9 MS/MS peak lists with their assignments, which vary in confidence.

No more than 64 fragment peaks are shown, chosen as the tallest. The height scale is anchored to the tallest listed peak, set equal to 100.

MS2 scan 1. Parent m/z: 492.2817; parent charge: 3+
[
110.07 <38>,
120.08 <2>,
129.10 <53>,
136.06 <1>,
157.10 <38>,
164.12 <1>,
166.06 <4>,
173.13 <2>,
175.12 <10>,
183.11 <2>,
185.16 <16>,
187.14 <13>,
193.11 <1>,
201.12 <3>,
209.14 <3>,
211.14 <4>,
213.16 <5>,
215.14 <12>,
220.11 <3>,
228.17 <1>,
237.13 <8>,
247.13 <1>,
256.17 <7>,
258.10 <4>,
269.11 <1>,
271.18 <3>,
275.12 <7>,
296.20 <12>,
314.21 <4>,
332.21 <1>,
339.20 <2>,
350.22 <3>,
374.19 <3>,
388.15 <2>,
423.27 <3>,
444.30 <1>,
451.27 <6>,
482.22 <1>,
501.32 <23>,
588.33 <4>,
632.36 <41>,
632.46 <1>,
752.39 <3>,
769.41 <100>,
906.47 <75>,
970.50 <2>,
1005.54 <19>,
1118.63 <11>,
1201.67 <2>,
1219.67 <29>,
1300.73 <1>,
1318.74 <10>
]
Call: [+43.0058]-LVTLVHHMGGVIR
Conf.: 0.85
Other possibilities: none
Error: -0.4 ppm | Protein match: Protein ECT2 (ECT2, Q9H8V3) | Organism: Homo sapiens
Identified fragments:
[
110.07 <38> immonium H,
120.08 <2> ?,
129.10 <53> a1,
136.06 <1> ?,
157.10 <38> b1,
164.12 <1> ?,
166.06 <4> ?,
173.13 <2> int(VT-CO),
175.12 <10> y1,
183.11 <2> int(VT-H2O),
185.16 <16> int(LV-CO),
187.14 <13> int(TL-CO),
193.11 <1> ?,
201.12 <3> int(VT),
209.14 <3> int(VH-CO),
211.14 <4> ?,
213.16 <5> int(LV),
215.14 <12> int(TL),
220.11 <3> ?,
228.17 <1> a2,
237.13 <8> int(VH),
247.13 <1> int(HH-CO),
256.17 <7> b2,
258.10 <4> ?,
269.11 <1> int(HM),
271.18 <3> y2-NH3,
275.12 <7> int(HH),
296.20 <12> int(VTL-H2O),
314.21 <4> int(VTL),
332.21 <1> ?,
339.20 <2> b3-H2O,
350.22 <3> int(LVH),
374.19 <3> int(VHH),
388.15 <2> ?,
423.27 <3> ?,
444.30 <1> y4,
451.27 <6> int(TLVH),
482.22 <1> ?,
501.32 <23> y5,
588.33 <4> ?,
632.36 <41> y6,
632.46 <1> ?,
752.39 <3> y7-NH3,
769.41 <100> y7,
906.47 <75> y8,
970.50 <2> ?,
1005.54 <19> y9,
1118.63 <11> y10,
1201.67 <2> y11-H2O,
1219.67 <29> y11,
1300.73 <1> b12,
1318.74 <10> y12
]

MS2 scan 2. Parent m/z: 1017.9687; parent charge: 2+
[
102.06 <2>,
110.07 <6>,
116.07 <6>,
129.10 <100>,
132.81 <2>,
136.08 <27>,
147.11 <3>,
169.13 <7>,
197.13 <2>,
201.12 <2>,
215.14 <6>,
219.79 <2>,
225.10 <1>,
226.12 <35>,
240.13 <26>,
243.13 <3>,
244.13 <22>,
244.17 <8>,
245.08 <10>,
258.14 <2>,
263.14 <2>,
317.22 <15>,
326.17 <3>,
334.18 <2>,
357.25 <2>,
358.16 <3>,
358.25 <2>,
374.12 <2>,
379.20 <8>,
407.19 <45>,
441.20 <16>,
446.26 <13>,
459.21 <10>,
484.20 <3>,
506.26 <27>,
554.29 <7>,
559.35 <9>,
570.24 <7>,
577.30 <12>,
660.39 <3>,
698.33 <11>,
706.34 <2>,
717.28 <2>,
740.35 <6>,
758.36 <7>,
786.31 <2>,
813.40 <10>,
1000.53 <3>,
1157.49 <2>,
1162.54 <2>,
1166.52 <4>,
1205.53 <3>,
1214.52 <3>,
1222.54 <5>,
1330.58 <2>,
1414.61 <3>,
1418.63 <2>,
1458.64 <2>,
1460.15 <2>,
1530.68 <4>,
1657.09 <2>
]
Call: [+43.0058]-SLYVAEYHSEPVEDEKP
Conf.: 0.90
Other possibilities: none
Error: +0.5 ppm | Protein match: Probable ATP-dependent RNA helicase DDX6 (DDX6, P26196) | Organism: Homo sapiens
Identified fragments:
[
102.06 <2> immonium E,
110.07 <6> immonium H,
116.07 <6> y1,
129.10 <100> ?,
132.81 <2> ?,
136.08 <27> immonium Y,
147.11 <3> ?,
169.13 <7> int(PV-CO),
197.13 <2> int(PV),
201.12 <2> ?,
215.14 <6> ?,
219.79 <2> ?,
225.10 <1> int(HS),
226.12 <35> b2-H2O,
240.13 <26> int(EK-H2O),
243.13 <3> ?,
244.13 <22> b2,
244.17 <8> y2,
245.08 <10> int(ED),
258.14 <2> int(EK),
263.14 <2> int(YV),
317.22 <15> ?,
326.17 <3> int(EPV),
334.18 <2> int(YVA),
357.25 <2> ?,
358.16 <3> ?,
358.25 <2> ?,
374.12 <2> int(EDE),
379.20 <8> a3,
407.19 <45> b3,
441.20 <16> int(PVED),
446.26 <13> ?,
459.21 <10> ?,
484.20 <3> ?,
506.26 <27> b4,
554.29 <7> ?,
559.35 <9> ?,
570.24 <7> int(PVEDE),
577.30 <12> b5,
660.39 <3> ?,
698.33 <11> y6-H2O,
706.34 <2> b6,
717.28 <2> ?,
740.35 <6> ?,
758.36 <7> ?,
786.31 <2> ?,
813.40 <10> y7,
1000.53 <3> ?,
1157.49 <2> ?,
1162.54 <2> ?,
1166.52 <4> y10,
1205.53 <3> ?,
1214.52 <3> ?,
1222.54 <5> b10,
1330.58 <2> ?,
1414.61 <3> ?,
1418.63 <2> ?,
1458.64 <2> y12,
1460.15 <2> ?,
1530.68 <4> ?,
1657.09 <2> ?
]

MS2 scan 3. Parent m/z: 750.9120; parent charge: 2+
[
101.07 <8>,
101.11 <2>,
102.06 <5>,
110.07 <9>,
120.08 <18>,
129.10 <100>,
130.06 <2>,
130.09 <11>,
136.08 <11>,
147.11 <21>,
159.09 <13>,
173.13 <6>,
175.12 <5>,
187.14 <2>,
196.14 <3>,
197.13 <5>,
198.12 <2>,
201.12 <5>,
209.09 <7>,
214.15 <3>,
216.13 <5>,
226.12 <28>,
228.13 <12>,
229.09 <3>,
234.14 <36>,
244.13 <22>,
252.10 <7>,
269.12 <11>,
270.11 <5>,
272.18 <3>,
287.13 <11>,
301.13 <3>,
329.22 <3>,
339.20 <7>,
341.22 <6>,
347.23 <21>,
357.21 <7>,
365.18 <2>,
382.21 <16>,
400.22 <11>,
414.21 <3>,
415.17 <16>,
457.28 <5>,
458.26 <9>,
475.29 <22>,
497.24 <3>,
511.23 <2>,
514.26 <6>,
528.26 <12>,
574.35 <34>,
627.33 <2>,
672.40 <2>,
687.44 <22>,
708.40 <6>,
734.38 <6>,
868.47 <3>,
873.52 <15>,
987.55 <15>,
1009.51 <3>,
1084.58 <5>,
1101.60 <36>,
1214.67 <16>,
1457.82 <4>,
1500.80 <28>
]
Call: [+43.0058]-DKINNWIVQLSK
Conf.: 0.85
Other possibilities: none
Error: -0.1 ppm
Identified fragments:
[
101.07 <8> immonium Q,
101.11 <2> immonium K,
102.06 <5> ?,
110.07 <9> ?,
120.08 <18> ?,
129.10 <100> y1-H2O,
130.06 <2> ?,
130.09 <11> y1-NH3,
136.08 <11> ?,
147.11 <21> y1,
159.09 <13> immonium W,
173.13 <6> int(LS-CO),
175.12 <5> ?,
187.14 <2> ?,
196.14 <3> ?,
197.13 <5> ?,
198.12 <2> ?,
201.12 <5> int(LS),
209.09 <7> ?,
214.15 <3> ?,
216.13 <5> y2-H2O,
226.12 <28> ?,
228.13 <12> int(IN),
229.09 <3> int(NN),
234.14 <36> y2,
244.13 <22> ?,
252.10 <7> ?,
269.12 <11> b2-H2O,
270.11 <5> b2-NH3,
272.18 <3> ?,
287.13 <11> b2,
301.13 <3> int(NW),
329.22 <3> y3-H2O,
339.20 <7> ?,
341.22 <6> int(IVQ),
347.23 <21> y3,
357.21 <7> ?,
365.18 <2> ?,
382.21 <16> b3-H2O,
400.22 <11> b3,
414.21 <3> int(NWI),
415.17 <16> int(NNW),
457.28 <5> y4-H2O,
458.26 <9> y4-NH3,
475.29 <22> y4,
497.24 <3> b4-NH3,
511.23 <2> ?,
514.26 <6> b4,
528.26 <12> int(INNW),
574.35 <34> y5,
627.33 <2> ?,
672.40 <2> ?,
687.44 <22> y6,
708.40 <6> ?,
734.38 <6> ?,
868.47 <3> ?,
873.52 <15> y7,
987.55 <15> y8,
1009.51 <3> b8-NH3,
1084.58 <5> y9-NH3,
1101.60 <36> y9,
1214.67 <16> ?,
1457.82 <4> ?,
1500.80 <28> ?
]

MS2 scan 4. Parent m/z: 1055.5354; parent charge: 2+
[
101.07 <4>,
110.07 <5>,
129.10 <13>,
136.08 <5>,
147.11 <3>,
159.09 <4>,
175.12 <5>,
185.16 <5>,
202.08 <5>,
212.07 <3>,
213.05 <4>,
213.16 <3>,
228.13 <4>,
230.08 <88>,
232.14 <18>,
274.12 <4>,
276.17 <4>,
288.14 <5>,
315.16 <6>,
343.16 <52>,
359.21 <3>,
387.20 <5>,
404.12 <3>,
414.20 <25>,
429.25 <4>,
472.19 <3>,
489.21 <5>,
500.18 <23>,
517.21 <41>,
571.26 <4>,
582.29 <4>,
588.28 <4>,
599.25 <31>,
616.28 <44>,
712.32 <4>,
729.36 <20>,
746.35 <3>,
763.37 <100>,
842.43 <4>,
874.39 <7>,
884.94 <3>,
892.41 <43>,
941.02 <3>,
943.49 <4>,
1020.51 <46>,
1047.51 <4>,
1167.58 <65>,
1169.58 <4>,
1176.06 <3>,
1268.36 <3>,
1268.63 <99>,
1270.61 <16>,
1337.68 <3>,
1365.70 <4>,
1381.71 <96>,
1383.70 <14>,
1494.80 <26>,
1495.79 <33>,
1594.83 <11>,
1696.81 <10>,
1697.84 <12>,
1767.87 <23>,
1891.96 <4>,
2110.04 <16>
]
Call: DNIACVILTFKEPFGTEGR
Conf.: 0.99
Other possibilities: none
Error: -0.1 ppm | Protein match: Glucose-6-phosphate 1-dehydrogenase (G6PD, P11413) | Organism: Homo sapiens
Identified fragments:
[
101.07 <4> ?,
110.07 <5> ?,
129.10 <13> ?,
136.08 <5> ?,
147.11 <3> ?,
159.09 <4> ?,
175.12 <5> y1,
185.16 <5> int(VI-CO),
202.08 <5> a2,
212.07 <3> b2-H2O,
213.05 <4> b2-NH3,
213.16 <3> int(VI),
228.13 <4> int(NI),
230.08 <88> b2,
232.14 <18> y2,
274.12 <4> int(ACV),
276.17 <4> int(FK),
288.14 <5> int(IAC),
315.16 <6> a3,
343.16 <52> b3,
359.21 <3> ?,
387.20 <5> int(IACV),
404.12 <3> ?,
414.20 <25> b4,
429.25 <4> int(CVIL),
472.19 <3> ?,
489.21 <5> a5,
500.18 <23> b5-NH3,
517.21 <41> b5,
571.26 <4> ?,
582.29 <4> ?,
588.28 <4> a6,
599.25 <31> b6-NH3,
616.28 <44> b6,
712.32 <4> b7-NH3,
729.36 <20> b7,
746.35 <3> y7-NH3,
763.37 <100> y7,
842.43 <4> ?,
874.39 <7> ?,
884.94 <3> ?,
892.41 <43> y8,
941.02 <3> ?,
943.49 <4> b9,
1020.51 <46> y9,
1047.51 <4> ?,
1167.58 <65> y10,
1169.58 <4> ?,
1176.06 <3> ?,
1268.36 <3> ?,
1268.63 <99> y11,
1270.61 <16> ?,
1337.68 <3> ?,
1365.70 <4> ?,
1381.71 <96> y12,
1383.70 <14> ?,
1494.80 <26> y13,
1495.79 <33> ?,
1594.83 <11> ?,
1696.81 <10> ?,
1697.84 <12> ?,
1767.87 <23> ?,
1891.96 <4> ?,
2110.04 <16> ?
]

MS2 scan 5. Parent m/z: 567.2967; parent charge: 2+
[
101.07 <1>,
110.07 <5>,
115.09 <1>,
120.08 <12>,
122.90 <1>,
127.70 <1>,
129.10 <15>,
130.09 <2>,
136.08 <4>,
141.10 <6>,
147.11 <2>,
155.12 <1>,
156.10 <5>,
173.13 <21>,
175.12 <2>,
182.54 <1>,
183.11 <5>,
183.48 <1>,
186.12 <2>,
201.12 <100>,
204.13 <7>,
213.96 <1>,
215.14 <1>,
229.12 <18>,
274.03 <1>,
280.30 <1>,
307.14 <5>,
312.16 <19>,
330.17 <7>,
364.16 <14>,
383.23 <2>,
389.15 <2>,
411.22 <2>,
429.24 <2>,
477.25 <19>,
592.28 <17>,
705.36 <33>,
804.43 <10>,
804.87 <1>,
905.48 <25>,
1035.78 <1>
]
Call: DITVLDLGCGK
Conf.: 0.99
Other possibilities: none
Error: -0.8 ppm | Protein match: mRNA cap guanine-N(7) methyltransferase (RNMT, O43148) | Organism: Homo sapiens
Identified fragments:
[
101.07 <1> ?,
110.07 <5> ?,
115.09 <1> ?,
120.08 <12> ?,
122.90 <1> ?,
127.70 <1> ?,
129.10 <15> y1-H2O,
130.09 <2> y1-NH3,
136.08 <4> ?,
141.10 <6> ?,
147.11 <2> y1,
155.12 <1> ?,
156.10 <5> ?,
173.13 <21> ?,
175.12 <2> ?,
182.54 <1> ?,
183.11 <5> ?,
183.48 <1> ?,
186.12 <2> y2-H2O,
201.12 <100> a2,
204.13 <7> y2,
213.96 <1> ?,
215.14 <1> int(IT),
229.12 <18> b2,
274.03 <1> ?,
280.30 <1> ?,
307.14 <5> y3,
312.16 <19> b3-H2O,
330.17 <7> b3,
364.16 <14> y4,
383.23 <2> ?,
389.15 <2> int(DLGC),
411.22 <2> b4-H2O,
429.24 <2> b4,
477.25 <19> y5,
592.28 <17> y6,
705.36 <33> y7,
804.43 <10> y8,
804.87 <1> ?,
905.48 <25> y9,
1035.78 <1> ?
]

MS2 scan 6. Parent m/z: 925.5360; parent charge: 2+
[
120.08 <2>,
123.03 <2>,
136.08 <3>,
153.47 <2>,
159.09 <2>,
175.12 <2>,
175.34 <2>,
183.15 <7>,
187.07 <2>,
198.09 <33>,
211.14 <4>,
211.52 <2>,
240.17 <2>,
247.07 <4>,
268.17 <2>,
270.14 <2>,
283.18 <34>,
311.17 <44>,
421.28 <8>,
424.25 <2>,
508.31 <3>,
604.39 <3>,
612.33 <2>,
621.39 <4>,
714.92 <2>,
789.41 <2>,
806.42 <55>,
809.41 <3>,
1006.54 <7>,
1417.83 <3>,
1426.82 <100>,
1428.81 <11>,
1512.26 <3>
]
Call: [+43.0058]-GPLIPPLLSLPPPPWGR
Conf.: 0.40
Other possibilities: none
Identified fragments:
[
120.08 <2> ?,
123.03 <2> ?,
136.08 <3> ?,
153.47 <2> ?,
159.09 <2> immonium W,
175.12 <2> y1,
175.34 <2> ?,
183.15 <7> int(PL-CO),
187.07 <2> ?,
198.09 <33> b2,
211.14 <4> int(PL),
211.52 <2> ?,
240.17 <2> ?,
247.07 <4> ?,
268.17 <2> ?,
270.14 <2> ?,
283.18 <34> a3,
311.17 <44> b3,
421.28 <8> int(PLIP),
424.25 <2> b4,
508.31 <3> int(PPLLS),
604.39 <3> ?,
612.33 <2> y5,
621.39 <4> int(PPLLSL),
714.92 <2> ?,
789.41 <2> y7-NH3,
806.42 <55> y7,
809.41 <3> ?,
1006.54 <7> y9,
1417.83 <3> ?,
1426.82 <100> y13,
1428.81 <11> ?,
1512.26 <3> ?
]

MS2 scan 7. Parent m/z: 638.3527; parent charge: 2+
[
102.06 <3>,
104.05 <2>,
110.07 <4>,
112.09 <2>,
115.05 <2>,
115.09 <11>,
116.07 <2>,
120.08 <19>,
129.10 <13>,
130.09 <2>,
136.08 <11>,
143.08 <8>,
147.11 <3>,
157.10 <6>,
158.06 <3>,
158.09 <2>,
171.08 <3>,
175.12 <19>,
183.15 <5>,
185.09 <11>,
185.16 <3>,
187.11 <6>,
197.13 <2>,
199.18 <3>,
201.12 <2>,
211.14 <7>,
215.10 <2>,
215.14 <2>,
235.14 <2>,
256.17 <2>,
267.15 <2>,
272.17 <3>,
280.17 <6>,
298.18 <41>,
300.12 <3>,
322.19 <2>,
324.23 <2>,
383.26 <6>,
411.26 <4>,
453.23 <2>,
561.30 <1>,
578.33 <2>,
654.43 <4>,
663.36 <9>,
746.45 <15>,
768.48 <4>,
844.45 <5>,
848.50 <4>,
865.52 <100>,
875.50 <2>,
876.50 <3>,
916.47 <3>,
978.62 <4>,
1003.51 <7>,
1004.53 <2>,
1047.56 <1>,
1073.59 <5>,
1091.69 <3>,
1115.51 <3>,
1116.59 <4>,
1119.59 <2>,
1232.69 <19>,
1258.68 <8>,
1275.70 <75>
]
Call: [+43.0058]-VLSNRPIMFR
Conf.: 0.75
Other possibilities: none
Identified fragments:
[
102.06 <3> ?,
104.05 <2> immonium M,
110.07 <4> ?,
112.09 <2> immonium R-NH3,
115.05 <2> ?,
115.09 <11> a1,
116.07 <2> ?,
120.08 <19> immonium F,
129.10 <13> ?,
130.09 <2> ?,
136.08 <11> ?,
143.08 <8> b1,
147.11 <3> ?,
157.10 <6> ?,
158.06 <3> ?,
158.09 <2> y1-NH3,
171.08 <3> ?,
175.12 <19> y1,
183.15 <5> ?,
185.09 <11> ?,
185.16 <3> ?,
187.11 <6> ?,
197.13 <2> ?,
199.18 <3> ?,
201.12 <2> ?,
211.14 <7> ?,
215.10 <2> ?,
215.14 <2> ?,
235.14 <2> ?,
256.17 <2> b2,
267.15 <2> ?,
272.17 <3> ?,
280.17 <6> ?,
298.18 <41> ?,
300.12 <3> ?,
322.19 <2> y2,
324.23 <2> ?,
383.26 <6> ?,
411.26 <4> ?,
453.23 <2> y3,
561.30 <1> ?,
578.33 <2> ?,
654.43 <4> ?,
663.36 <9> y5,
746.45 <15> ?,
768.48 <4> ?,
844.45 <5> ?,
848.50 <4> ?,
865.52 <100> ?,
875.50 <2> ?,
876.50 <3> ?,
916.47 <3> y7-NH3,
978.62 <4> ?,
1003.51 <7> y8-NH3,
1004.53 <2> ?,
1047.56 <1> ?,
1073.59 <5> ?,
1091.69 <3> ?,
1115.51 <3> ?,
1116.59 <4> y9-NH3,
1119.59 <2> ?,
1232.69 <19> ?,
1258.68 <8> ?,
1275.70 <75> parent
]

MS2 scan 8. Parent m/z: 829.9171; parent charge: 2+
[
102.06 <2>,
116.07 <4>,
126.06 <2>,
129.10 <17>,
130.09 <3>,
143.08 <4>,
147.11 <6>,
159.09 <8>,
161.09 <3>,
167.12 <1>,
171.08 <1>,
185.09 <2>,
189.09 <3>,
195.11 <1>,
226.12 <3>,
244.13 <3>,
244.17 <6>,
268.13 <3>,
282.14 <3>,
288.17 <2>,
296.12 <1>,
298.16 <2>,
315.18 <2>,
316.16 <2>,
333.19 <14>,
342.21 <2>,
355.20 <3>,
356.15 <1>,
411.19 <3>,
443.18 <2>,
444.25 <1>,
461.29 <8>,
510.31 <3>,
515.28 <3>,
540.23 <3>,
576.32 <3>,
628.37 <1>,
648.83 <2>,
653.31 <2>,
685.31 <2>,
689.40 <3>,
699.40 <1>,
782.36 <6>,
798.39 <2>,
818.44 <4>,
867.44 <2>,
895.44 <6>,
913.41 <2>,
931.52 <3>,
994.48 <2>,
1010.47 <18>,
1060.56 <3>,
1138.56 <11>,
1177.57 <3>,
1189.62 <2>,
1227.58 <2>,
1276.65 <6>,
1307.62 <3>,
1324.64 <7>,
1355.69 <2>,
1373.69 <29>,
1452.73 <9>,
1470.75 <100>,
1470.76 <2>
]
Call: STPPSEELELDKWK
Conf.: 0.99
Other possibilities: none
Error: -0.2 ppm | Protein match: tRNA methyltransferase 10 homolog C (TRMT10C, Q7L0Y3) | Organism: Homo sapiens
Identified fragments:
[
102.06 <2> immonium E,
116.07 <4> ?,
126.06 <2> ?,
129.10 <17> y1-H2O,
130.09 <3> y1-NH3,
143.08 <4> ?,
147.11 <6> y1,
159.09 <8> immonium W,
161.09 <3> a2,
167.12 <1> int(PP-CO),
171.08 <1> b2-H2O,
185.09 <2> int(PS),
189.09 <3> b2,
195.11 <1> int(PP),
226.12 <3> ?,
244.13 <3> int(DK),
244.17 <6> ?,
268.13 <3> b3-H2O,
282.14 <3> int(PPS),
288.17 <2> ?,
296.12 <1> ?,
298.16 <2> ?,
315.18 <2> y2-H2O,
316.16 <2> y2-NH3,
333.19 <14> y2,
342.21 <2> ?,
355.20 <3> ?,
356.15 <1> ?,
411.19 <3> int(PPSE),
443.18 <2> int(PSEE),
444.25 <1> ?,
461.29 <8> y3,
510.31 <3> ?,
515.28 <3> ?,
540.23 <3> int(PPSEE),
576.32 <3> y4,
628.37 <1> ?,
648.83 <2> ?,
653.31 <2> int(PPSEEL),
685.31 <2> ?,
689.40 <3> y5,
699.40 <1> ?,
782.36 <6> ?,
798.39 <2> ?,
818.44 <4> y6,
867.44 <2> ?,
895.44 <6> ?,
913.41 <2> ?,
931.52 <3> y7,
994.48 <2> ?,
1010.47 <18> ?,
1060.56 <3> y8,
1138.56 <11> ?,
1177.57 <3> ?,
1189.62 <2> y9,
1227.58 <2> ?,
1276.65 <6> y10,
1307.62 <3> ?,
1324.64 <7> ?,
1355.69 <2> y11-H2O,
1373.69 <29> y11,
1452.73 <9> y12-H2O,
1470.75 <100> y12,
1470.76 <2> ?
]

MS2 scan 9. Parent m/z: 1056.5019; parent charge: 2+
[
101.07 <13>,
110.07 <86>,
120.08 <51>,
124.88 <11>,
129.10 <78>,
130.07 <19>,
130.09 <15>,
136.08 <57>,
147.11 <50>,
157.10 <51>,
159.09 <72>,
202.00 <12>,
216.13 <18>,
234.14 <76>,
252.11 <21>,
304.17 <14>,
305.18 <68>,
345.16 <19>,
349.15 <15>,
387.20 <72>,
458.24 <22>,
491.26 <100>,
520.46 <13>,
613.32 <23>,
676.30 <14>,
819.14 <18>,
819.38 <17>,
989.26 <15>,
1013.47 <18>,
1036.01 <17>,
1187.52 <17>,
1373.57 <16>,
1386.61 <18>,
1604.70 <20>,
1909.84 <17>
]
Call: [+43.0058]-LFTAHNNMTNYATVWASK
Conf.: 0.40
Other possibilities: none
Identified fragments:
[
101.07 <13> ?,
110.07 <86> immonium H,
120.08 <51> immonium F,
124.88 <11> ?,
129.10 <78> a1,
130.07 <19> ?,
130.09 <15> y1-NH3,
136.08 <57> immonium Y,
147.11 <50> y1,
157.10 <51> b1,
159.09 <72> immonium W,
202.00 <12> ?,
216.13 <18> y2-H2O,
234.14 <76> y2,
252.11 <21> int(HN),
304.17 <14> b2,
305.18 <68> y3,
345.16 <19> int(WAS),
349.15 <15> int(NYA),
387.20 <72> b3-H2O,
458.24 <22> b4-H2O,
491.26 <100> y4,
520.46 <13> ?,
613.32 <23> b5,
676.30 <14> ?,
819.14 <18> ?,
819.38 <17> ?,
989.26 <15> ?,
1013.47 <18> ?,
1036.01 <17> ?,
1187.52 <17> b10,
1373.57 <16> ?,
1386.61 <18> ?,
1604.70 <20> ?,
1909.84 <17> ?
]

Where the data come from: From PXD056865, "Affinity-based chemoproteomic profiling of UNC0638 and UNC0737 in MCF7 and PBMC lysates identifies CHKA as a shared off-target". Material from Homo sapiens was analysed. Proteolysis: trypsin. Analysis was carried out on Q Exactive. Charge deconvolution was applied to those fragments whose charge was readable.